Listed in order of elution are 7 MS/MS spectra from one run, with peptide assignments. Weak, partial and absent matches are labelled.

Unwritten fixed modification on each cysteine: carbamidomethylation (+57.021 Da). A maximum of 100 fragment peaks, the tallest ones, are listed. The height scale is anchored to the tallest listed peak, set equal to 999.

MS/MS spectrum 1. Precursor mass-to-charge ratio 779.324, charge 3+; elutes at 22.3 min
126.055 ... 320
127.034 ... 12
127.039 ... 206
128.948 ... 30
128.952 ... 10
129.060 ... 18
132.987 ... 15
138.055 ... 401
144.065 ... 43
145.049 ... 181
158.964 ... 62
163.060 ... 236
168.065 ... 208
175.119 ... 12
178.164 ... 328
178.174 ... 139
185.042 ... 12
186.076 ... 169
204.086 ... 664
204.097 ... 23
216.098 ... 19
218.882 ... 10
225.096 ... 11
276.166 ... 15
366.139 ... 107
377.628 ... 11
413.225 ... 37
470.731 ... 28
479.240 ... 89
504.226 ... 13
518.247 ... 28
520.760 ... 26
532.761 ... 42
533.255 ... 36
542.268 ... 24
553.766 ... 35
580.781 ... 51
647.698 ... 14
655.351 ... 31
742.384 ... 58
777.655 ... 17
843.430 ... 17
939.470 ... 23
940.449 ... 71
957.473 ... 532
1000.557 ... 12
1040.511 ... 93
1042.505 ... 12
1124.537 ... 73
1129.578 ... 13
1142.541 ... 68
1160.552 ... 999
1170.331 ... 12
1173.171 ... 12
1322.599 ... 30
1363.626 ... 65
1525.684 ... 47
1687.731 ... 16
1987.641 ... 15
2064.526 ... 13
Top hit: N(+1378.48)TSLEHTR
ID confidence: 0.90
Molecular formula: C90H150N16O55
Bonds covered: 7 of 7
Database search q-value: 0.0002
What each peak is: y1 (175.119), y2 (276.166), y3 (413.225), y4 (542.268), y5 (655.351), y6 (742.384), y7 (843.430), b2 (216.098), ox HexNAc fragment (138.055), ox HexNAc fragment (144.065), ox HexNAc-2H2O (168.065), ox HexNAc-H2O (186.076), ox HexNAc (204.086), ox HexHexNAc (366.139), Y0++ (479.240), Y1++ (580.781), Y0 (957.473), Y1 (1160.552), Y2 (1363.626), Y3 (1525.684), Y4 (1687.731)

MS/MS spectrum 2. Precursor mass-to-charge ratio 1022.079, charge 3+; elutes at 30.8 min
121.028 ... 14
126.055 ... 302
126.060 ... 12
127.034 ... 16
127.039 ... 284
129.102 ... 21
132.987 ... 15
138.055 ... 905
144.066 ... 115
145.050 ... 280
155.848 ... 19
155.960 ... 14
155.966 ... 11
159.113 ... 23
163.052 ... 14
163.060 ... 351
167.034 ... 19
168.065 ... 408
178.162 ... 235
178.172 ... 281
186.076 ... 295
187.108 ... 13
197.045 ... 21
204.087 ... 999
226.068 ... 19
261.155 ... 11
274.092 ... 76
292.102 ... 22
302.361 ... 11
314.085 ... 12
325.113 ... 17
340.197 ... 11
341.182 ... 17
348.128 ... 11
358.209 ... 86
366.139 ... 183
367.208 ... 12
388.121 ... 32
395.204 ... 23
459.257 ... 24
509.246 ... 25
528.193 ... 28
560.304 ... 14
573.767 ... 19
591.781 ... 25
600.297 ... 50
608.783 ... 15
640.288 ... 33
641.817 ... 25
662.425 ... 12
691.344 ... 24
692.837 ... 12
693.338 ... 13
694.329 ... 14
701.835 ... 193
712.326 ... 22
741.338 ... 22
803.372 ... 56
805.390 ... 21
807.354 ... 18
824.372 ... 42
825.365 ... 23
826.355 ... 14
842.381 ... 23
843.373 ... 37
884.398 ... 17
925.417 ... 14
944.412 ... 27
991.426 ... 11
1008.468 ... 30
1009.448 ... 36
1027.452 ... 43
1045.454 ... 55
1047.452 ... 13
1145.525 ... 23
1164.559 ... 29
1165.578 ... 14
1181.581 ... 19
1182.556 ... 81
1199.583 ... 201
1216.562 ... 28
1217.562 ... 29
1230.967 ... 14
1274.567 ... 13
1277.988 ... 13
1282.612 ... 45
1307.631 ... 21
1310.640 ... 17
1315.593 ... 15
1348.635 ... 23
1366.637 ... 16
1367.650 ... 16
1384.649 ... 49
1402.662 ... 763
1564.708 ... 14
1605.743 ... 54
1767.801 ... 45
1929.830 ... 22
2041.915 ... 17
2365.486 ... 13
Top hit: SVAHNMTTPNK plus an N-glycan near 1865 Da; its composition is open
ID confidence: 0.90
What each peak is: y2 (261.155), y3 (358.209), y4 (459.257), y5 (560.304), y6 (691.344), y7 (805.390), b2 (187.108), b4 (395.204), b5 (509.246), b6 (640.288), b7 (741.338), b8 (842.381), y1-H2O (129.102), y3-H2O (340.197), y3-NH3 (341.182), y8-NH3 (925.417), b8-H2O (824.372), a2 (159.113), a4 (367.208), ox HexNAc fragment (138.055), ox HexNAc fragment (144.066), ox HexNAc-2H2O (168.065), ox HexNAc-H2O (186.076), ox HexNAc (204.087), ox HexHexNAc (366.139), ox Hex2HexNAc (528.193), Y0++ (600.297), Y1++ (701.835), Y2++ (803.372), Y3++ (884.398), Y0 (1199.583), Y1 (1402.662), Y2 (1605.743), Y3 (1767.801)

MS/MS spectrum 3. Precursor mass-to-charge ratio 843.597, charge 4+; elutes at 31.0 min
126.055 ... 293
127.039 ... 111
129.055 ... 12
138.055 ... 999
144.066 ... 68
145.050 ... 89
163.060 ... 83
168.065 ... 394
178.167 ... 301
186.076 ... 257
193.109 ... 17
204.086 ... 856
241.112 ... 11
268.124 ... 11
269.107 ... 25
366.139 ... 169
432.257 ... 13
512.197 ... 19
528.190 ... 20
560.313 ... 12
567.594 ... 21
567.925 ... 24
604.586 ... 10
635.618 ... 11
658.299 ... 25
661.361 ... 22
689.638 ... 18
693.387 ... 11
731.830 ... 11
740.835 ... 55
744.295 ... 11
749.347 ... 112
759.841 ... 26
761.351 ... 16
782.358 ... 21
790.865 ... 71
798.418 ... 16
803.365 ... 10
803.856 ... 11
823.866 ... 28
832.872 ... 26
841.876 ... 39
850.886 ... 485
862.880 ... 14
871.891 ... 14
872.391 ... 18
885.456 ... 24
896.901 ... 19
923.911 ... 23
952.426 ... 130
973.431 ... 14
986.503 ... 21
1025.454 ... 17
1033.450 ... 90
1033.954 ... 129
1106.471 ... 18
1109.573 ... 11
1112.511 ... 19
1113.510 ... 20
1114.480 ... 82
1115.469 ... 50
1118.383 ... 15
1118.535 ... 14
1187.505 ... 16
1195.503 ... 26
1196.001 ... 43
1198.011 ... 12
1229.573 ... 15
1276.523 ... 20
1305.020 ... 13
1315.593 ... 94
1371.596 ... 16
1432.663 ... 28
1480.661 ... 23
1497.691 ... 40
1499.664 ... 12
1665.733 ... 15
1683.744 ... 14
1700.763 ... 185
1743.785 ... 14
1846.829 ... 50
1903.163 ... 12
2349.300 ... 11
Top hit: HMNETSHTQGSLR plus an N-glycan near 1874 Da; its composition is open
ID confidence: 0.90
What each peak is: y4 (432.257), y5 (560.313), y6 (661.361), y7 (798.418), y8 (885.456), y9 (986.503), y11 (1229.573), b2 (269.107), a2 (241.112), ox HexNAc fragment (138.055), ox HexNAc fragment (144.066), ox HexNAc-2H2O (168.065), ox HexNAc-H2O (186.076), ox HexNAc (204.086), ox HexHexNAc (366.139), ox HexHexNAcFuc (512.197), ox Hex2HexNAc (528.190), Y1+++ (567.594), Y0++ (749.347), Y1++ (850.886), Y1+Fuc++ (923.911), Y2++ (952.426), Y2+Fuc++ (1025.454), Y3++ (1033.450), Y4++ (1114.480), Y5++ (1195.503), Y0 (1497.691), Y1 (1700.763), Y1+Fuc (1846.829), Y1+++ isotope (567.925), Y3++ isotope (1033.954), Y5++ isotope (1196.001)

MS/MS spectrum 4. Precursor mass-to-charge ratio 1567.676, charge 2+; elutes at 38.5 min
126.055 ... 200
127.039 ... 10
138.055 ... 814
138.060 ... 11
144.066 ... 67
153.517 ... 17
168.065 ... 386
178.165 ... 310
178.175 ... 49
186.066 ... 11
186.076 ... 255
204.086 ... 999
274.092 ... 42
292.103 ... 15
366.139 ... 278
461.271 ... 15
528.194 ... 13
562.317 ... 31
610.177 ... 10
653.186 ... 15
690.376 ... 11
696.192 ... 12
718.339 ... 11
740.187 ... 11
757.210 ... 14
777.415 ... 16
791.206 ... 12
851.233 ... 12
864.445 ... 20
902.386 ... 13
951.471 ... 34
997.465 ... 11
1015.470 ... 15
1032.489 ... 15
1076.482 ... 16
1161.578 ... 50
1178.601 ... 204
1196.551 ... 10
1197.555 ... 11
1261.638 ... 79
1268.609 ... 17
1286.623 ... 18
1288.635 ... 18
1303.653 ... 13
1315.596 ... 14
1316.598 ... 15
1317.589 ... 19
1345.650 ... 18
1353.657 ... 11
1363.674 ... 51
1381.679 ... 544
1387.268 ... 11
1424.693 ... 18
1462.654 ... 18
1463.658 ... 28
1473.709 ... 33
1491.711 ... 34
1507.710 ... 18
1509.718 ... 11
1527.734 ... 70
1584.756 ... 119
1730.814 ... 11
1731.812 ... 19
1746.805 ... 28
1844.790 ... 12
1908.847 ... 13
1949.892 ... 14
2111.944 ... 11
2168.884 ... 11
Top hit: LNSSSQTNSLK with an N-glycan of about 1956 Da, composition not settled
ID confidence: 0.90
What each peak is: y4 (461.271), y5 (562.317), y6 (690.376), y7 (777.415), y8 (864.445), y9 (951.471), b7 (718.339), b10 (1032.489), b9-NH3 (902.386), b10-NH3 (1015.470), ox HexNAc fragment (138.055), ox HexNAc fragment (144.066), ox HexNAc-2H2O (168.065), ox HexNAc-H2O (186.076), ox HexNAc (204.086), ox HexHexNAc (366.139), ox Hex2HexNAc (528.194), Y0 (1178.601), Y1 (1381.679), Y1+Fuc (1527.734), Y2 (1584.756), Y2+Fuc (1730.814), Y3 (1746.805), Y4 (1908.847), Y2+Fuc isotope (1731.812)

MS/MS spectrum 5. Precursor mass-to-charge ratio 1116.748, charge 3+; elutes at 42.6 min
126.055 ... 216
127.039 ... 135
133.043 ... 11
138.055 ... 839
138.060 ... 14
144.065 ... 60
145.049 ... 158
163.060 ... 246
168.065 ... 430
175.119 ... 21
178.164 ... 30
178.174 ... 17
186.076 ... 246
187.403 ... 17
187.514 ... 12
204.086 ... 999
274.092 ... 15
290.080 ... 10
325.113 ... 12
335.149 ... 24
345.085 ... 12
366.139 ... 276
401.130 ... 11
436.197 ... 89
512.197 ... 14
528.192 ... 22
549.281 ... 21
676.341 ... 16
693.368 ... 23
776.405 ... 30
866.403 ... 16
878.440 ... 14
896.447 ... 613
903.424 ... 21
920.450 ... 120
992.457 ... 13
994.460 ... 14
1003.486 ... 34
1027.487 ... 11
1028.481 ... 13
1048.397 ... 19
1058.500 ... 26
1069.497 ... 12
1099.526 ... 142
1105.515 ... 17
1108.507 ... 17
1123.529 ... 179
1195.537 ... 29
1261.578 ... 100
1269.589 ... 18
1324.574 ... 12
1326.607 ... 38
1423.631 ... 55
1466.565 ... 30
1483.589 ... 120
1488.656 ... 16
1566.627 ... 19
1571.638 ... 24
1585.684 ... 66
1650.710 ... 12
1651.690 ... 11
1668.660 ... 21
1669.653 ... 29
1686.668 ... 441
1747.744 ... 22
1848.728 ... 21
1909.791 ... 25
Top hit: DSCESNQNITCR with an N-glycan of about 1865 Da, composition not settled
ID confidence: 0.90
What each peak is: y1 (175.119), y2 (335.149), y3 (436.197), y4 (549.281), y8 (992.457), b9 (1048.397), b3-H2O (345.085), ox HexNAc fragment (138.055), ox HexNAc fragment (144.065), ox HexNAc-2H2O (168.065), ox HexNAc-H2O (186.076), ox HexNAc (204.086), ox HexHexNAc (366.139), ox Hex2HexNAc (528.192), Y0 (1483.589), Y1 (1686.668), int(CE) (290.080), imm(C(cam)) (133.043)

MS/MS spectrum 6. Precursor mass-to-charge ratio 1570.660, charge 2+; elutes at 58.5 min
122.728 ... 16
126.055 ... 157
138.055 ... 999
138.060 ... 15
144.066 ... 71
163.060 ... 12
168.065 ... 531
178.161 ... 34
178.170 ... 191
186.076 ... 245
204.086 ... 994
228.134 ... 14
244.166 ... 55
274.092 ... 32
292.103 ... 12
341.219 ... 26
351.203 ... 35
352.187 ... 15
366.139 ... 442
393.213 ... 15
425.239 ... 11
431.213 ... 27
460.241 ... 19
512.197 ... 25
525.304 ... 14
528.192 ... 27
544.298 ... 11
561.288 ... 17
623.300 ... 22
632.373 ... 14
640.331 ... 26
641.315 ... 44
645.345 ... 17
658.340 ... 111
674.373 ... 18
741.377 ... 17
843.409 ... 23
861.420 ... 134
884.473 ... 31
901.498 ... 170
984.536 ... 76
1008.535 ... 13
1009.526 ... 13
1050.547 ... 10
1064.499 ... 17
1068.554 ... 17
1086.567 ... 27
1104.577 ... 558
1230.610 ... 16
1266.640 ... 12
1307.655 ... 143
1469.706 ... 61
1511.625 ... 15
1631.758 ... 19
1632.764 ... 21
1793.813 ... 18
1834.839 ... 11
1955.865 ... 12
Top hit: LNLTTDPK plus an N-glycan near 2239 Da; its composition is open
ID confidence: 0.90
What each peak is: y2 (244.166), y4 (460.241), y5 (561.288), y6 (674.373), b2 (228.134), b3 (341.219), b6 (658.340), b4-NH3 (425.239), b5-H2O (525.304), b6-H2O (640.331), b6-NH3 (641.315), ox HexNAc fragment (138.055), ox HexNAc fragment (144.066), ox HexNAc-2H2O (168.065), ox HexNAc-H2O (186.076), ox HexNAc (204.086), ox HexHexNAc (366.139), ox HexHexNAcFuc (512.197), ox Hex2HexNAc (528.192), Y0 (901.498), Y1 (1104.577), Y2 (1307.655), Y3 (1469.706), Y4 (1631.758), Y5 (1793.813), int(LTTD) (431.213), Y4 isotope (1632.764)

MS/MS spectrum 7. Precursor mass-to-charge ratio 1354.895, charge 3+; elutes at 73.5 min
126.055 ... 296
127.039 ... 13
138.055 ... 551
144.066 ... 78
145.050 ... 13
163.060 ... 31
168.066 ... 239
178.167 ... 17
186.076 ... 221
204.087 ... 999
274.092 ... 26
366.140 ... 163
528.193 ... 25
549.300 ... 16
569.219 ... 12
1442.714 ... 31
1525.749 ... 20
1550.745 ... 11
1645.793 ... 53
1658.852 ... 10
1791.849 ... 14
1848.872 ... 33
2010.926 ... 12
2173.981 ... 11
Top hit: none found

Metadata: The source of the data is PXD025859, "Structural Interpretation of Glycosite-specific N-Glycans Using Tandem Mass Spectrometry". The study develops StrucGP, an algorithm for interpreting site-specific N-glycan structures on intact glycopeptides from tandem mass spectra. Intact glycopeptides from mouse brain, Drosophila cells and a mixture of four standard glycoproteins were analysed, using different combinations of desalting and enrichment columns and exoglycosidase digestions (sialidase, fucosidase, hexosaminidase, galactosidase) to validate the structure assignments. Digest: trypsin. Tandem mass spectra were obtained on Orbitrap Fusion Lumos by means of HCD fragmentation.